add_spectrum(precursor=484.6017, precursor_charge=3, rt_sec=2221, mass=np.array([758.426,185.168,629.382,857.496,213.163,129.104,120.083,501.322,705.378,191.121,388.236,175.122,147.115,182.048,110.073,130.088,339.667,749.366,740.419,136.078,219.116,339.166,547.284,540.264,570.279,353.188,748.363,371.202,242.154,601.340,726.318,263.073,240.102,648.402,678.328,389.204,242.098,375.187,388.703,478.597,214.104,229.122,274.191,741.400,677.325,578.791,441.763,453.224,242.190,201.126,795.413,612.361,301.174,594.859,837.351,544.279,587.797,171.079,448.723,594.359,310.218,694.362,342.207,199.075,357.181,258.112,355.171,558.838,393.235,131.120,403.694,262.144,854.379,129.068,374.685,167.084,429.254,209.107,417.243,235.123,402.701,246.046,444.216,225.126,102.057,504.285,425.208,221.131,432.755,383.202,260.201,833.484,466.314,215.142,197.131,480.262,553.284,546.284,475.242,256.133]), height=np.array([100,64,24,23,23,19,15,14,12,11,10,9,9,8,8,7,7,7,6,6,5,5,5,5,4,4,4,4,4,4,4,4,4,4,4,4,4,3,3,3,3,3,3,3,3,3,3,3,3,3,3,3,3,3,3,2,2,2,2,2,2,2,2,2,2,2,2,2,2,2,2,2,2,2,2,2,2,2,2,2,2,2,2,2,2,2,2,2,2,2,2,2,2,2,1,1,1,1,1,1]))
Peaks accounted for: 147.12 is y1+, 260.20 is y2+, 648.40 is y6+, 393.24 is y7++, 441.76 is y8++, 570.28 is b5+, 402.70 is b7++, 453.22 is b8++, 553.28 is b10++, 129.10 is y1-H2O+, 130.09 is y1-NH3+, 242.19 is y2-H2O+, 417.24 is y4-NH3+, 432.76 is y8-H2O++, 242.10 is b2-H2O+, 444.22 is b8-H2O++, 544.28 is b10-H2O++, 587.80 is b11-H2O++, 478.60 is precursor-H2O+++, 110.07 is imm H
Assignment: QMIT[-18.0106]NPHTISSIK
Confidence: 35%

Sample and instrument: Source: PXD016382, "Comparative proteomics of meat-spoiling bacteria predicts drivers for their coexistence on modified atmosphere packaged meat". Conditions of this sample: material: bacterial cells; medium: meat simulation medium; time: exponential growth phase. Digested with trypsin. For these measurements the instrument was Q Exactive HF-X and fragmentation was done by HCD.